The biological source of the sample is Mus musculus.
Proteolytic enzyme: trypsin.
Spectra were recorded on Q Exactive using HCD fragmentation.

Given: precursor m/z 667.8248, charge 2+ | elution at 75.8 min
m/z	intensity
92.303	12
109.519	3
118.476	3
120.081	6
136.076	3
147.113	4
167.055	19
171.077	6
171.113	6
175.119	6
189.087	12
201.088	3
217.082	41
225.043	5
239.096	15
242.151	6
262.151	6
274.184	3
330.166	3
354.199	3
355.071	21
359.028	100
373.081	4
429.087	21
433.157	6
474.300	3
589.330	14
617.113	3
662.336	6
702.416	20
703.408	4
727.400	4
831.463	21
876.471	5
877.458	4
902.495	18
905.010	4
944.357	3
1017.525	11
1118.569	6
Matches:
1. TDTDAELDLVSR: very strong
PTMs: none
Bonds covered: 9 of 11
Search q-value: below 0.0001
From protein: C-1-tetrahydrofolate synthase, cytoplasmic (Mthfd1, Q922D8)
Protein positions: 761-772
Species: Mus musculus
Neutral mass: 1333.635 Da
Fragment ions: 175.119: y1 | 262.151: y2 | 474.300: y4 | 589.330: y5 | 702.416: y6 | 831.463: y7 | 902.495: y8 | 1017.525: y9 | 1118.569: y10 | 217.082: b2 | 433.157: b4 | 189.087: a2